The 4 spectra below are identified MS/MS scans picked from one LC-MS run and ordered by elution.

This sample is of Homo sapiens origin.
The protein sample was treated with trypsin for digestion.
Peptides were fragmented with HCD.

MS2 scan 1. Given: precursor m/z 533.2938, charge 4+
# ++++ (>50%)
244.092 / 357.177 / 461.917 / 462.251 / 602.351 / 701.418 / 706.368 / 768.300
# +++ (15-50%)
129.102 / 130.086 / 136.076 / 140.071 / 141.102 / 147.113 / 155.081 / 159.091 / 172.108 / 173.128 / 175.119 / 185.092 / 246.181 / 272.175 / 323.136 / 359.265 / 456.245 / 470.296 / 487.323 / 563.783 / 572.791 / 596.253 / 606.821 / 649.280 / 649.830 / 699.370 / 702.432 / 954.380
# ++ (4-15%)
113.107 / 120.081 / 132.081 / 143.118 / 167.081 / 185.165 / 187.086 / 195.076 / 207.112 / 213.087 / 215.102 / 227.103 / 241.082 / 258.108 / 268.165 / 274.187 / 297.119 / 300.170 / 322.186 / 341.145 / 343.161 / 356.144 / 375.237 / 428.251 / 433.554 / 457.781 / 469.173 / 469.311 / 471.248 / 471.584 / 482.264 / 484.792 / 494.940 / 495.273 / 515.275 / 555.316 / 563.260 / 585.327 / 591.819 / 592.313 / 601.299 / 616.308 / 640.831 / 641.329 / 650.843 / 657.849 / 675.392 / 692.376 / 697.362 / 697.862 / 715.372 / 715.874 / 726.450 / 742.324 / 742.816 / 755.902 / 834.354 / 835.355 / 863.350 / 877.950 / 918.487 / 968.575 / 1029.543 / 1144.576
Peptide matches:
  ETQEKRFKDPGLVDQLVK (very likely)
Intensity explained: 38%
Neutral mass: 2129.146 Da
Order not shown by the fragments: E1-D9, P10-L12
Assigned peaks: y5 at 602.351 | b12-H2O++ at 706.368 | y6 at 701.418 | int DQL at 357.177 | y1-H2O at 129.102 | y1 at 147.113 | y4 at 487.323 | int LVDQ at 456.245 | b11-H2O++ at 649.830 | y2 at 246.181 | y1-NH3 at 130.086 | y4-NH3 at 470.296 | b9-H2O++ at 572.791 | y3 at 359.265 | int VDQ at 343.161 | b12++ iso1 at 715.874 | b12++ at 715.372 | int PGL at 268.165 | b2-H2O at 213.087 | b9-H2O at 1144.576 | y4-H2O at 469.311 | y5-NH3 at 585.327 | Imm-F at 120.081 | b3-H2O at 341.145 | y9++ at 484.792 | y9 at 968.575 | b8-H2O at 1029.543 | b13-H2O++ at 755.902 | b8-H2O++ at 515.275

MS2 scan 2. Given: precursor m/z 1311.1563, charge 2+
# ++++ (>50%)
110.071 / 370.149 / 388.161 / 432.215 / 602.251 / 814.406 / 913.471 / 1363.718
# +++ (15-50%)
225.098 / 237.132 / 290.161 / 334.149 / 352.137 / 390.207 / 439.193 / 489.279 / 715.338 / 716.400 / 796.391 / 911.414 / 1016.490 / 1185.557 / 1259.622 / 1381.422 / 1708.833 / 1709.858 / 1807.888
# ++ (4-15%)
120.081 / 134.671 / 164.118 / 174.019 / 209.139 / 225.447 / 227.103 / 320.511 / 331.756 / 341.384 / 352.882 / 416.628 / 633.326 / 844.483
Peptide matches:
  YSHVDLVVMVDGFEGEKGAVVAGSR (very likely)
Intensity explained: 55%
Neutral mass: 2620.298 Da
Order not shown by the fragments: Y1-H3, V4-D5, M9-E16, G18-V20, A22-R25
Assigned peaks: Imm-H at 110.071 | b3 at 388.161 | b5 at 602.251 | b7 at 814.406 | b8 at 913.471 | b3-H2O at 370.149 | b6 at 715.338 | y8 at 716.400 | y17 at 1708.833 | y18 at 1807.888 | y4 at 390.207 | int SH at 225.098 | int SHVD at 439.193 | int HV at 237.132 | y5 at 489.279 | y9 at 844.483 | int HV-CO at 209.139 | Imm-F at 120.081

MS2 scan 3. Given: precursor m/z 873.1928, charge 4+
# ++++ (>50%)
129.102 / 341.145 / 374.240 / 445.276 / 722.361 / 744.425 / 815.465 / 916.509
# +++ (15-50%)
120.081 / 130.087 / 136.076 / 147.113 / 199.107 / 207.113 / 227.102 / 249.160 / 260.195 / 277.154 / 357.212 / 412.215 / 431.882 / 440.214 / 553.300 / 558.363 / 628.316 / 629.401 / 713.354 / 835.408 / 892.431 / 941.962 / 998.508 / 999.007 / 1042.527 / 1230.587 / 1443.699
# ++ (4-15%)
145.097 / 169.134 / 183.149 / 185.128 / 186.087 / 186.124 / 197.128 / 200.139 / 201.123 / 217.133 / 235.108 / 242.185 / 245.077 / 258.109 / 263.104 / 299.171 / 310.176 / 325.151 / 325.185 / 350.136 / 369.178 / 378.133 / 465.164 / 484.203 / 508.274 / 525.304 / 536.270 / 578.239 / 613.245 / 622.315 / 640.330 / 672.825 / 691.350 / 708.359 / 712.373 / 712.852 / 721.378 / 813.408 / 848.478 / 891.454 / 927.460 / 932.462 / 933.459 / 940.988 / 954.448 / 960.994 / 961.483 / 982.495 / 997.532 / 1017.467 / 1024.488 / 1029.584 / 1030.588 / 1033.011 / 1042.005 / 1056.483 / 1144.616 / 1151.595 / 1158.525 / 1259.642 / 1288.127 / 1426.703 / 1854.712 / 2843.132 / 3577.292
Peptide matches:
  MKKKEPVGDDESVPENVLSFDDLTADALANLK via the M+1 peak (very likely)
Intensity explained: 79%
Neutral mass: 3488.742 Da (M+1 peak)
Order not shown by the fragments: M1-K3, K4-S12, P14-E15
Assigned peaks: y8 at 815.465 | y4 at 445.276 | int PEN at 341.145 | y9 at 916.509 | y7 at 744.425 | y3 at 374.240 | b13++ at 722.361 | y1-H2O at 129.102 | y6 at 629.401 | Imm-F at 120.081 | y5 at 558.363 | int EP at 227.102 | b18++ iso1 at 999.007 | int VPEN at 440.214 | b16++ at 892.431 | b17++ at 941.962 | y1 at 147.113 | b18++ at 998.508 | b13 at 1443.699 | y2 at 260.195 | y3-NH3 at 357.212 | int EP-CO at 199.107 | b22++ at 1230.587 | int PENVL at 553.300 | int SF-CO at 207.113 | b3+++ at 130.087 | b17+++ at 628.316 | b13-H2O++ at 713.354 | b15++ at 835.408 | int LAN at 299.171 | b19-H2O++ at 1033.011 | int PV at 197.128 | int PENVLS at 640.330 | int SF at 235.108 | int SFDD at 465.164 | int LS at 201.123 | b17-NH3++ at 933.459 | y11 at 1144.616 | int DE at 245.077 | int PV-CO at 169.134 | int PVGD at 369.178 | int FD at 263.104 | b19++ at 1042.005 | int PVGDD at 484.203 | int AN at 186.087 | int SFD at 350.136 | y12 at 1259.642 | y10 iso1 at 1030.588 | int ADA at 258.109 | int PVGDDE at 613.245 | b13-NH3 at 1426.703 | y10 at 1029.584 | b12++ at 672.825 | y2-H2O at 242.185 | int AL at 185.128

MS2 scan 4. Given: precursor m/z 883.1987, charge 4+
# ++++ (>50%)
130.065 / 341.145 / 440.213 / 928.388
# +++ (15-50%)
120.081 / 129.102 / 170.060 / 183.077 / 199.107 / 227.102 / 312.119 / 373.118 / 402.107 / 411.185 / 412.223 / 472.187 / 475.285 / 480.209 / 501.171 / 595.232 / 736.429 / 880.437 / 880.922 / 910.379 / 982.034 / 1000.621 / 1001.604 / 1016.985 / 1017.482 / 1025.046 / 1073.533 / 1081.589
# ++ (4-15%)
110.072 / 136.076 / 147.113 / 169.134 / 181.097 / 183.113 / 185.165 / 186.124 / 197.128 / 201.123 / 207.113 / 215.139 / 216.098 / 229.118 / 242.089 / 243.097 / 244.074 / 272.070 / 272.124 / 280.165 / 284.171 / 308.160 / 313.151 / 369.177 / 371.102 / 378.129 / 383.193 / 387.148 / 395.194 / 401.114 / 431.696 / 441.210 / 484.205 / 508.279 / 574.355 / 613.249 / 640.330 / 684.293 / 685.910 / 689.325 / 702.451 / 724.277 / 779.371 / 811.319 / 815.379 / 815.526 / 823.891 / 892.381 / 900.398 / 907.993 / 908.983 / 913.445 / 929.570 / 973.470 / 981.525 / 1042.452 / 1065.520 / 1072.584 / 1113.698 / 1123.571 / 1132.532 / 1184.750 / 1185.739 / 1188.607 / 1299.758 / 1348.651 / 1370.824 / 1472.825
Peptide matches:
  EPVGDDESVPENVLSFDDLTADALANLKVSQIK via the M+1 peak (very likely)
Intensity explained: 50%
Neutral mass: 3528.766 Da (M+1 peak)
Order not shown by the fragments: E1-P2, V3-G4, E7-V9, P10-V13, D17-L19, S30-I32
Assigned peaks: int PEN at 341.145 | b9 at 928.388 | int VPEN at 440.213 | b2 at 227.102 | y9 at 1000.621 | y1-H2O at 129.102 | b9-H2O at 910.379 | Imm-F at 120.081 | a2 at 199.107 | b5-H2O at 480.209 | y19++ at 1025.046 | y20++ at 1081.589 | y14++ at 736.429 | b6-H2O at 595.232 | y4 at 475.285 | y18++ iso1 at 982.034 | y17++ at 907.993 | y8 at 929.570 | int PVGD at 369.177 | b6 at 613.249 | b7-H2O at 724.277 | y18++ at 981.525 | y10 at 1113.698 | int PVGDD at 484.205 | y6 at 702.451 | y5 at 574.355 | y1 at 147.113 | y12 at 1299.758 | int VGDD at 387.148 | int FDD at 378.129 | int VGD at 272.124 | y13++ at 685.910 | b4 at 383.193 | b8-H2O at 811.319 | y7 at 815.526 | y20-H2O++ at 1072.584 | int PENVLS at 640.330 | y11 at 1184.750 | a9 at 900.398 | b3-H2O at 308.160